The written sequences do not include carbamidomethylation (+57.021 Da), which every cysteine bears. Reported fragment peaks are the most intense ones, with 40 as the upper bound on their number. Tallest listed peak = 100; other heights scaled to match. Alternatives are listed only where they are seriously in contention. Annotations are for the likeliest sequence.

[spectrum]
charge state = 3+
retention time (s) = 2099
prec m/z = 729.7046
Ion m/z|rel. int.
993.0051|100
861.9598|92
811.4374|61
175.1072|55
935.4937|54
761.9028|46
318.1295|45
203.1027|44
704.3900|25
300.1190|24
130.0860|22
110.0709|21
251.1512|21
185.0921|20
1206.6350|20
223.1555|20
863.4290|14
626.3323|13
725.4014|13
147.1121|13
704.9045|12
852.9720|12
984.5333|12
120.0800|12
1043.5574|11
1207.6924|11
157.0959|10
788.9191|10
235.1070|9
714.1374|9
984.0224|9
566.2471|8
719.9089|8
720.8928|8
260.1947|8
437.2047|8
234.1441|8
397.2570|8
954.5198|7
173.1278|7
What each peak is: y1+ (147.1121), y2+ (260.1947), y3+ (397.2570), y6+ (626.3323), y7+ (725.4014), y13++ (704.3900), y14++ (761.9028), y15++ (811.4374), y16++ (861.9598), y17++ (935.4937), y18++ (993.0051), b2+ (203.1027), b3+ (318.1295), b5+ (566.2471), y1-NH3+ (130.0860), b2-H2O+ (185.0921), b3-H2O+ (300.1190), a2+ (175.1072), internal-VG (157.0959), internal-HI-CO (223.1555), internal-HI (251.1512), H immonium (110.0709), F immonium (120.0800)
Interpretation: TTDFTVDSRPLTQVGGDHIK - secure, 99%
Formula: C94H151N27O33
Share of listed intensity explained: 81%
Bond coverage: 11 of 19
Protein's organism: Homo sapiens
Precursor neutral mass: 2186.092 Da

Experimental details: The sample comes from Homo sapiens. Fragmentation was done with HCD.